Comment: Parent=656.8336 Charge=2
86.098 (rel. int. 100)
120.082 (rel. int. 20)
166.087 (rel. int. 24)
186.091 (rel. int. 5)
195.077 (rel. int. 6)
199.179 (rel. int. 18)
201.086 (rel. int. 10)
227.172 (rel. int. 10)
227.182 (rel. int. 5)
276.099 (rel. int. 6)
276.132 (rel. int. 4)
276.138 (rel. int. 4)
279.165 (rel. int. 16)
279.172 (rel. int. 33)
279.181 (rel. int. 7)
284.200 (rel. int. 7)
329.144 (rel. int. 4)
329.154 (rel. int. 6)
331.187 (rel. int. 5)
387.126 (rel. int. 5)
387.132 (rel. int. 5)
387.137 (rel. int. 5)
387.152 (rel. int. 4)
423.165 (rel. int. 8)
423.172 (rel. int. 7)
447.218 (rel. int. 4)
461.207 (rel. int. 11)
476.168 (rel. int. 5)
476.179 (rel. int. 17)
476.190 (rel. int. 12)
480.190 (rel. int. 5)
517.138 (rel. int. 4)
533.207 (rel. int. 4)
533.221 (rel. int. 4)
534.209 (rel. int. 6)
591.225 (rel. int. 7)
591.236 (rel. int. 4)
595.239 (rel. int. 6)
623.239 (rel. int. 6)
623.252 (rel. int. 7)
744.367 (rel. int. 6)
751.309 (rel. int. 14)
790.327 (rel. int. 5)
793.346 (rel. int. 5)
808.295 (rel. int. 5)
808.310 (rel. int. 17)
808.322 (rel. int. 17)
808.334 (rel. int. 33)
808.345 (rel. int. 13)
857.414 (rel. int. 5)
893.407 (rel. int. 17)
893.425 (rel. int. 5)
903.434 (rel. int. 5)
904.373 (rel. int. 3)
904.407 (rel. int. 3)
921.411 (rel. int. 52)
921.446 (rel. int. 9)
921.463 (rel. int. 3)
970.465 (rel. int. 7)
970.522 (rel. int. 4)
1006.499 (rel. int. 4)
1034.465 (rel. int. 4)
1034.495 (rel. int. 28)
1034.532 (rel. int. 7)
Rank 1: AEQM(+15.99)FQGIILF (0.99)
Modified residues: oxidation on M4
Calculated monoisotopic mass: 1311.6533 Da
Precursor error: -0.5 ppm
Share of listed intensity explained: 55%
Order taken from the database: A1-E2
Peaks accounted for: 86.098 L/I immonium | 120.082 F immonium | 166.087 y1 | 201.086 b2 | 276.099 QM(+15.99) internal | 276.132 FQ internal | 279.172 y2 | 329.144 b3 | 423.172 QM(+15.99)F internal | 476.179 b4 | 480.190 M(+15.99)FQG internal | 623.252 b5 | 751.309 b6 | 790.327 b7-H2O | 808.334 b7 | 857.414 b8-CH4SO | 904.373 b8-NH3 | 921.411 b8 | 1006.499 a9 | 1034.495 b9

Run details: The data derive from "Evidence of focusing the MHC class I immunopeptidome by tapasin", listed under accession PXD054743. The material is from Homo sapiens. Sample details: strain: LCL 721.220; material: B-lymphoblast cell line; genotype: HLA-B*44:05 W147A mutant with tapasin; extract: MHC class I immunoaffinity purified peptides, acid eluted; fraction: 1. Digestion enzyme: none used. Acquisition instrument: TripleTOF 5600.